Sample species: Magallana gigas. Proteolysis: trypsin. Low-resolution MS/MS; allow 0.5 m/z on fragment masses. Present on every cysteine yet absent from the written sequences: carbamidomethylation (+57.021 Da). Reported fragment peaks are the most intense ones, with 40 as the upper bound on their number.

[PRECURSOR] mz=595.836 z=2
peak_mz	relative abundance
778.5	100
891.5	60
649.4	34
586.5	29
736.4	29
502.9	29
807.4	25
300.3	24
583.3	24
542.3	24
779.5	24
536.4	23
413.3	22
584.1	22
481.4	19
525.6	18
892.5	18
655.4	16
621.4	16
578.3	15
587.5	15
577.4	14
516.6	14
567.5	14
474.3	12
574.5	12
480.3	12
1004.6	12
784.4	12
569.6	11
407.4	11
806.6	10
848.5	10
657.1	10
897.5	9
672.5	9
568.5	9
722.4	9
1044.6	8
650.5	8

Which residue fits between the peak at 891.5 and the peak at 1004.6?
The match is leucine or isoleucine (L/I): gap 113.1, residue mass 113.1.

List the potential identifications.
ADIIEIEIFK, probability 0.99

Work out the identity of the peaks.
300.3 [b3]; 407.4 [y3]; 413.3 [b4]; 502.9 [y8^2+]; 536.4 [y4]; 542.3 [b5]; 649.4 [y5]; 650.5 [y5 13C]; 655.4 [b6]; 778.5 [y6]; 779.5 [y6 13C]; 784.4 [b7]; 891.5 [y7]; 892.5 [y7 13C]; 897.5 [b8]; 1004.6 [y8]; 1044.6 [b9]

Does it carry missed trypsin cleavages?
No missed cleavages.

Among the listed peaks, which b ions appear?
b3, b4, b5, b6, b7, b8 and b9.

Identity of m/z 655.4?
The peak at m/z 655.4 is b6: the first 6 residues (ADIIEI), charge 1+.

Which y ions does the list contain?
y3, y4, y5, y6, y7 and y8.